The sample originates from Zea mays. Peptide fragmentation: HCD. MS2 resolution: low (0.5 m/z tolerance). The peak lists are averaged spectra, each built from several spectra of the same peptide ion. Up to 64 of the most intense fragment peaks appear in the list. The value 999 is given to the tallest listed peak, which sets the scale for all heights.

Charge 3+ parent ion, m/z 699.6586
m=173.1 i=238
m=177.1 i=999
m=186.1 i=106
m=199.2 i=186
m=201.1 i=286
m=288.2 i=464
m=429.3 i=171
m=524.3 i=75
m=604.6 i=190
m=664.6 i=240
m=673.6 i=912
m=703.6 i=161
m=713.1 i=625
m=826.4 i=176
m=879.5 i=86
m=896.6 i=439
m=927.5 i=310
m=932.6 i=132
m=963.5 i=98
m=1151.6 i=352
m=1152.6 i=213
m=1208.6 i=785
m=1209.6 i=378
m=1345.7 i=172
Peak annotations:
y2: 288.2
y7: 927.5
y9: 1151.6
y10: 1208.6
y11: 1345.7
y11^2+: 673.6
y14^2+: 896.6
y11-H2O^2+: 664.6
y12-H2O^2+: 713.1
a2: 177.1
y9 M+1: 1152.6
y10 M+1: 1209.6
Call: GFTWYPHGHSFDTEFLR (0.90)
PTMs: none; Elemental formula: C100H129N25O26